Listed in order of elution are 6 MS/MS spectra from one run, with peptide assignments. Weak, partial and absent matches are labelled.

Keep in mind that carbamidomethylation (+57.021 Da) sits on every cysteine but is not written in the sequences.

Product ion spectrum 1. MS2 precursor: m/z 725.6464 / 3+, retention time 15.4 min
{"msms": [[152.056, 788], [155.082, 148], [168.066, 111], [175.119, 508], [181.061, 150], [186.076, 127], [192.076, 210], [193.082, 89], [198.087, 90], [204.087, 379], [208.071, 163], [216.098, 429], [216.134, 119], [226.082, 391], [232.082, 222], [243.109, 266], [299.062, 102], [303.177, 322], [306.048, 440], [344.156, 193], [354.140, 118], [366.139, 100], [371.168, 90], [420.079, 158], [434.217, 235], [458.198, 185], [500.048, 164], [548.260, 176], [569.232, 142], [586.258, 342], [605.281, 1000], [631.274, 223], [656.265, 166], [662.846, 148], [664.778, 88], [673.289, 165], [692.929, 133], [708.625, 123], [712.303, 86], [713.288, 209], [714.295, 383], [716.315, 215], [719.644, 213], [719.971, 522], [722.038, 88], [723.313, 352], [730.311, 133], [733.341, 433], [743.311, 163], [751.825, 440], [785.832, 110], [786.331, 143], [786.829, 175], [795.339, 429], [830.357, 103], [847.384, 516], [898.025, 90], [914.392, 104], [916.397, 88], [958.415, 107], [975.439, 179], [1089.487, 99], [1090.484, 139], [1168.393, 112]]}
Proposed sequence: no confident match

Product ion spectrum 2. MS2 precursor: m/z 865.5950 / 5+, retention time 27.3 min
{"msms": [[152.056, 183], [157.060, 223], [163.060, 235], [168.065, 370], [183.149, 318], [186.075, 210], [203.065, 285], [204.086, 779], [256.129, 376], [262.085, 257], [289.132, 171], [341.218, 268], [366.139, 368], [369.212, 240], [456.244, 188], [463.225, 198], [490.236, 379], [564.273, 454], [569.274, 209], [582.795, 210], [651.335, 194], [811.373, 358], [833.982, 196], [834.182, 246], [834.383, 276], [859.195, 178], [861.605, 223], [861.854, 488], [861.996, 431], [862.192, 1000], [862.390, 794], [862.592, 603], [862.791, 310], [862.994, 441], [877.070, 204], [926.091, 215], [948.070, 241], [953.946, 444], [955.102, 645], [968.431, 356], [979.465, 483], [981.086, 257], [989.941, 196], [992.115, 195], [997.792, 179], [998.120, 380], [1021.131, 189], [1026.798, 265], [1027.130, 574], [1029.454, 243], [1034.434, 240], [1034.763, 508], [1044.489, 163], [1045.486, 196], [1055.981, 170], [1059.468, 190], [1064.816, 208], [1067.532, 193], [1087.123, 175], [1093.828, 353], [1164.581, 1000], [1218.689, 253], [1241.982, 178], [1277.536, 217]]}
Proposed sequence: TGPLSMTTQQSNSQSFSTSHEGLEEDKDHPTTSTLTSSNR (0.90)
Calculated monoisotopic mass: 4322.9469 Da
Annotated peaks:
y4: 463.225
y5: 564.273
y10: 1067.532
y11: 1164.581
y11^2: 582.795
y19^2: 1044.489
y24^3: 877.070
y25^3: 926.091
y26^3: 955.102
y27^3: 997.792
y28^3: 1026.798
y29^3: 1064.816
y30^3: 1093.828
y38^5: 833.982
b3: 256.129
b4: 369.212
b5: 456.244
b10: 1045.486
b6-H2O: 569.274
a4: 341.218
prec-H2O^5: 861.996
prec-NH3^5: 862.192
y38^5 iso1: 834.182
y38^5 iso2: 834.383
prec-NH3^5 iso1: 862.390
prec-NH3^5 iso2: 862.592
prec-NH3^5 iso3: 862.791
y27^3 iso1: 998.120
y28^3 iso1: 1027.130

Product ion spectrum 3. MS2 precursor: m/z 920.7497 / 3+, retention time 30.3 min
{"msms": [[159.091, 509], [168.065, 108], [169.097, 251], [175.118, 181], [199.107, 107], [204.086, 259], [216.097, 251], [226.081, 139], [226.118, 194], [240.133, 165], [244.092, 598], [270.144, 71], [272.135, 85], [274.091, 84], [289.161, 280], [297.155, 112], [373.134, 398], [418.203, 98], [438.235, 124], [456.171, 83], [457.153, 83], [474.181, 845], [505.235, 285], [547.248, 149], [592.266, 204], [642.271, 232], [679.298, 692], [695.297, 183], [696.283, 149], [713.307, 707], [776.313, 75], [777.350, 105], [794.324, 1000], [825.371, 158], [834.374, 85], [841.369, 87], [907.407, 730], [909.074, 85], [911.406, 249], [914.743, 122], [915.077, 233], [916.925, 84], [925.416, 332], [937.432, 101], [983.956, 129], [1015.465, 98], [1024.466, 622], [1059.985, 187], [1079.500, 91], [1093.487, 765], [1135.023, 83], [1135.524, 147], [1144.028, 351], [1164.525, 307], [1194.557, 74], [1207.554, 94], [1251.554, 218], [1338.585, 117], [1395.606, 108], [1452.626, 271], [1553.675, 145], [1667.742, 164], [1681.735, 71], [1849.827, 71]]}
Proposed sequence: NEETPAAPTPAGATGGSSAWLDSSSENR (0.99)
Calculated monoisotopic mass: 2759.2271 Da
Annotated peaks:
y1: 175.118
y2: 289.161
y3: 418.203
y4: 505.235
y5: 592.266
y6: 679.298
y7: 794.324
y8: 907.407
y9: 1093.487
y9^2: 547.248
y10: 1164.525
y11: 1251.554
y12: 1338.585
y13: 1395.606
y14: 1452.626
y15: 1553.675
y17: 1681.735
y17^2: 841.369
y19: 1849.827
y19^2: 925.416
y21^2: 1024.466
y22^2: 1059.985
y24^2: 1144.028
y25^2: 1194.557
b2: 244.092
b3: 373.134
b4: 474.181
b6: 642.271
b7: 713.307
b9: 911.406
b11: 1079.500
b13: 1207.554
b19: 1667.742
y2-NH3: 272.135
y7-H2O: 776.313
y21-H2O^2: 1015.465
y24-H2O^2: 1135.023
y24-NH3^2: 1135.524
b2-H2O: 226.081
b4-H2O: 456.171
b4-NH3: 457.153
b7-H2O: 695.297
b7-NH3: 696.283
a2: 216.097
prec-H2O^3: 914.743
prec-NH3^3: 915.077
PA internal: 169.097
TP internal: 199.107
PAG internal: 226.118
PAA internal: 240.133
TPA internal: 270.144
PAGA internal: 297.155
PAAPT internal: 438.235
imm W: 159.091

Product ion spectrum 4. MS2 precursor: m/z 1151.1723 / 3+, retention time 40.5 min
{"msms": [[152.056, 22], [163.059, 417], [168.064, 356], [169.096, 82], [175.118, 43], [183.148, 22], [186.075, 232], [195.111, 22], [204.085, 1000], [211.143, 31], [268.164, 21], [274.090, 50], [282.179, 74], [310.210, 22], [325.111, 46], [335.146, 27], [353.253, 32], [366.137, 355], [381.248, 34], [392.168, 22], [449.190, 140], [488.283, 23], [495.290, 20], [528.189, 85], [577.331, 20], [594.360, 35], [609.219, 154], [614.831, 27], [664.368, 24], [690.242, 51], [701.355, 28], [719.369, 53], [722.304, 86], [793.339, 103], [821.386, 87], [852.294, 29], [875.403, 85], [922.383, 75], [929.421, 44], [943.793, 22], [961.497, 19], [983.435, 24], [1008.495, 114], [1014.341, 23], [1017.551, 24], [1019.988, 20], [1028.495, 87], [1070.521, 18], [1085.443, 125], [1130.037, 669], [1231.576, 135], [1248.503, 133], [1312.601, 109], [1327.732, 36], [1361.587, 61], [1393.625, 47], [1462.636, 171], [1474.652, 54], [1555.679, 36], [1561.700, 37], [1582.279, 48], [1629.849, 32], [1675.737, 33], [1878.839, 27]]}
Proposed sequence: not identified

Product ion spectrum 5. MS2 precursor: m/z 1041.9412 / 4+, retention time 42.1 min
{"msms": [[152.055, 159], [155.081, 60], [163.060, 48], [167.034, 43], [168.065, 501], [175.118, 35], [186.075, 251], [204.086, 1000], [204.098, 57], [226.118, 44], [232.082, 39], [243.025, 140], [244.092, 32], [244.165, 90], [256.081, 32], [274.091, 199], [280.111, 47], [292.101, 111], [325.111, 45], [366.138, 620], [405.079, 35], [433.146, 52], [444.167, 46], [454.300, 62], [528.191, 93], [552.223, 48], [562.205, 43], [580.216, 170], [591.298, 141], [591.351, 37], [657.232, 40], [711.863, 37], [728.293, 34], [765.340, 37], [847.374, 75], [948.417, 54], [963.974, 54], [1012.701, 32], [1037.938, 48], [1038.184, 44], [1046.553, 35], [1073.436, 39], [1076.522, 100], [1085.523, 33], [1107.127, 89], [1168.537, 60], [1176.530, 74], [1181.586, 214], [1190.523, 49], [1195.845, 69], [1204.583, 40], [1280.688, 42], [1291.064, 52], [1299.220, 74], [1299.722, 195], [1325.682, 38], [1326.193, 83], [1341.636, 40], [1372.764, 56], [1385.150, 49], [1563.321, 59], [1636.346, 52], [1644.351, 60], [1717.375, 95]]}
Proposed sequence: TNCGFPGITSDQCFDNGCCFDSSVTGVPWCFHPLPK (0.90)
Calculated monoisotopic mass: 4163.7369 Da
Annotated peaks:
y2: 244.165
y4: 454.300
y5: 591.351
y9: 1181.586
y9^2: 591.298
y19^3: 765.340
y31^3: 1195.845
b4: 433.146
b5: 580.216
b8: 847.374
b9: 948.417
b5-H2O: 562.205
a5: 552.223

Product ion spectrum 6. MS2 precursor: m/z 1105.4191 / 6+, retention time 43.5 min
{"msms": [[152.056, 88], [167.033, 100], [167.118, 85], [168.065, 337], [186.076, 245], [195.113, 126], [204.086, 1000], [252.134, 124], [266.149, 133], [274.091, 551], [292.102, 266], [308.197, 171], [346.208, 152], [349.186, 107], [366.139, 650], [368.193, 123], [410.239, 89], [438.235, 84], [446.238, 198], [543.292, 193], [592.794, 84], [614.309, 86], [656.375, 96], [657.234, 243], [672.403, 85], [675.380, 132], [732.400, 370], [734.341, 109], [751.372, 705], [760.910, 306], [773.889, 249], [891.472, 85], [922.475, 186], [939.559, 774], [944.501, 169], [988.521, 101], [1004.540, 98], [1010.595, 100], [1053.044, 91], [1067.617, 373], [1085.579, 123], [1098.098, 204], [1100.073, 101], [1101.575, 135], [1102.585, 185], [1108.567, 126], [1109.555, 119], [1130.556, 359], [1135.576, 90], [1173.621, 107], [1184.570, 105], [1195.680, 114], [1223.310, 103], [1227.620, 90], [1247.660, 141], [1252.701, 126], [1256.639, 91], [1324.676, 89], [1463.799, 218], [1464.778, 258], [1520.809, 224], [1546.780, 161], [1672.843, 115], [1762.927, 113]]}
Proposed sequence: no reliable match

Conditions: The digestion used trypsin. For these spectra the fragmentation method was HCD.